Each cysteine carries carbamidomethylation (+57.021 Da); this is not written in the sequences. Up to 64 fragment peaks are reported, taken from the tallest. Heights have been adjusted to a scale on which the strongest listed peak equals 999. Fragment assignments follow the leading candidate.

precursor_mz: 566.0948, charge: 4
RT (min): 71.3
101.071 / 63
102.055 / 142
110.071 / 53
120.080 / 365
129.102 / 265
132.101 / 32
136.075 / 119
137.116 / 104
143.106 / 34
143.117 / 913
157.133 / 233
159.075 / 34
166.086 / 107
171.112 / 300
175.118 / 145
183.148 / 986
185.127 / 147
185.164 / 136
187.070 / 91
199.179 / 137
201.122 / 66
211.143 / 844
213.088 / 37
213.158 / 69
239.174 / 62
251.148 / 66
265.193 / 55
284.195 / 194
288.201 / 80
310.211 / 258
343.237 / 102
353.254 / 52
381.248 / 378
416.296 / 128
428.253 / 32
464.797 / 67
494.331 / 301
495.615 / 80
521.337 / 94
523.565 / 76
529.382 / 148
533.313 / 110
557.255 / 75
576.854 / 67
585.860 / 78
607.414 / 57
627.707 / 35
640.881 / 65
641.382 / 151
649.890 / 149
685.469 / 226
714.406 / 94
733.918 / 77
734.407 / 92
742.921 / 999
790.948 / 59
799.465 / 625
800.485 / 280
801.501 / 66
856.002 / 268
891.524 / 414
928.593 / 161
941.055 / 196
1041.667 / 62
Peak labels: y1 at 175.118; y2 at 288.201; y3 at 416.296; y4 at 529.382; y4++ at 265.193; y6 at 685.469; y6++ at 343.237; y8 at 928.593; y8++ at 464.797; y9 at 1041.667; y9++ at 521.337; y10++ at 585.860; y11++ at 649.890; y12++ at 714.406; y13++ at 742.921; y13+++ at 495.615; y14++ at 799.465; y14+++ at 533.313; y15++ at 856.002; y16++ at 891.524; y17++ at 941.055; y17+++ at 627.707; y19++++ at 523.565; b2 at 171.112; b4 at 381.248; y10-H2O++ at 576.854; y11-H2O++ at 640.881; y11-NH3++ at 641.382; y13-H2O++ at 733.918; y13-NH3++ at 734.407; y14-NH3++ at 790.948; a2 at 143.117; a4 at 353.254; int. AI-CO at 157.133; int. GE-CO at 159.075; int. IP-CO at 183.148; int. AI at 185.127; int. LV-CO at 185.164; int. GE at 187.070; int. IP at 211.143; int. LV at 213.158; int. LVA at 284.195; int. PLV at 310.211; int. PLVAI at 494.331; int. PLVAII at 607.414; imm(Q) at 101.071; imm(E) at 102.055
Leading candidate: GIPLVAIIGEQELKDGVIKLR (confidence 0.99)
PTMs: none | Molecular formula: C103H181N27O29 | Calculated mass: 2260.3519 Da | Error: -0.8 ppm | Explained intensity: 84% | Organism: Homo sapiens

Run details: This one is from Homo sapiens. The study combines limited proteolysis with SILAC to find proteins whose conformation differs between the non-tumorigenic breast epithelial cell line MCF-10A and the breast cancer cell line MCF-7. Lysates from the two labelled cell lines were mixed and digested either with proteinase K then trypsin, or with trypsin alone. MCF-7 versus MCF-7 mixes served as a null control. Sample details: material: cell lysate; method: SILAC, Q Exactive; silac pair: MCF-10A vs MCF-7. The experiment used HCD for fragmentation.